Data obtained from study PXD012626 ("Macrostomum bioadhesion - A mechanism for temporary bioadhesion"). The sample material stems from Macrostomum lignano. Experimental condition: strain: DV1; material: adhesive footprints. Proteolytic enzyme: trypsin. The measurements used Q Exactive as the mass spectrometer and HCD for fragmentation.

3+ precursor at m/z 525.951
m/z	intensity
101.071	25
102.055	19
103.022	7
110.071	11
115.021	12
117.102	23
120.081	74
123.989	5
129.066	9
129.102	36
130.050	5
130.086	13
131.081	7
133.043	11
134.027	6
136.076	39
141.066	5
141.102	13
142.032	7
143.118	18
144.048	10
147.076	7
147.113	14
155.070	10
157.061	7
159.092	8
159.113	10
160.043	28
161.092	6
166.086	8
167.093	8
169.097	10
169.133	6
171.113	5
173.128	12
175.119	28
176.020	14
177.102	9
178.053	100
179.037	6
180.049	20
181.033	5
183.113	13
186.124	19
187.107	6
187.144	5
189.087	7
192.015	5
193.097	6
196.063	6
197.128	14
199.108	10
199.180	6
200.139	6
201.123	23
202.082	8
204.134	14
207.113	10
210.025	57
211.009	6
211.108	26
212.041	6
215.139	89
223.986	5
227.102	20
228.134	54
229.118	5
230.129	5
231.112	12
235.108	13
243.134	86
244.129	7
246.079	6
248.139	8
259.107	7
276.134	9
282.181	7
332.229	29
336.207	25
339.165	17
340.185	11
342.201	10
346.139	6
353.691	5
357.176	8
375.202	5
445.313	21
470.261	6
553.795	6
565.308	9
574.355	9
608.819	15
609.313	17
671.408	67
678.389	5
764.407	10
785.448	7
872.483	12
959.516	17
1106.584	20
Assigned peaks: 147.113 is y1; 332.229 is y2; 445.313 is y3; 574.355 is y4; 671.408 is y5; 336.207 is y5++; 785.448 is y6; 872.483 is y7; 959.516 is y8; 1106.584 is y9; 553.795 is y9++; 243.134 is b2; 342.201 is b3; 470.261 is b4; 129.102 is y1-H2O; 130.086 is y1-NH3; 608.819 is y10-H2O++; 609.313 is y10-NH3++; 215.139 is a2; 339.165 is internal EVQ-H2O; 340.185 is internal PEL; 357.176 is internal EVQ; 375.202 is internal VQF; 101.071 is immonium Q; 102.055 is immonium E; 120.081 is immonium F
What it could be:
1. IEVQFSSNPELK(cam)K [moderate, 70%]